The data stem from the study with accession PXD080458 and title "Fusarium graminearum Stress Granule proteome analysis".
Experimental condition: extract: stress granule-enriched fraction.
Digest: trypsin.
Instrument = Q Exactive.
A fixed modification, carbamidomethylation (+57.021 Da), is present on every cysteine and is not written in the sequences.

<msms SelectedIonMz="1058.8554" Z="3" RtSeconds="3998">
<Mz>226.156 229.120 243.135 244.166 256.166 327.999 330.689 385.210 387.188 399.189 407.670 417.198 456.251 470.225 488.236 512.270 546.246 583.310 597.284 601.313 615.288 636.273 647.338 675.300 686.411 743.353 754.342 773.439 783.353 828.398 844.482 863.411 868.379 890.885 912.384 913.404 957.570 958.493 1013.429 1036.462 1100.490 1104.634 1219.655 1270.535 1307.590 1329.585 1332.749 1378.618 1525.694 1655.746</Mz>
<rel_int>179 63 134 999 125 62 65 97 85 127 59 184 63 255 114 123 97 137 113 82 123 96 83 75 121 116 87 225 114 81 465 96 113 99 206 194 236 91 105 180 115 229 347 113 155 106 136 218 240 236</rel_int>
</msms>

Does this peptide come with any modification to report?
None.

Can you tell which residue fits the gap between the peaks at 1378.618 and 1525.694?
The separation is 147.076, consistent with phenylalanine (F) at residue mass 147.068.

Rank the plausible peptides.
AALEETQPHSQDAFETSLDFIASDITIPK (confident, 99%)

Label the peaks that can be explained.
226.16 [y2-H2O] | 229.12 [internal LD] | 243.14 [internal LE] | 244.17 [y2] | 256.17 [b3] | 385.21 [b4] | 387.19 [internal IASD] | 417.20 [internal TSLD] | 597.28 [b6-H2O] | 615.29 [b6] | 636.27 [internal PHSQDA] | 686.41 [y6] | 743.35 [b7] | 754.34 [b14-H2O²⁺] | 773.44 [y7] | 844.48 [y8] | 913.40 [b17-NH3²⁺] | 957.57 [y9] | 1100.49 [b20-H2O²⁺] | 1104.63 [y10] | 1219.66 [y11] | 1307.59 [b12] | 1332.75 [y12] | 1378.62 [b13] | 1525.69 [b14]

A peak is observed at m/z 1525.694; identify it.
m/z 1525.694 represents b14, namely the first 14 residues (AALEETQPHSQDAF), charge 1+.

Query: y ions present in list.
y2, y6, y7, y8, y9, y10, y11 and y12.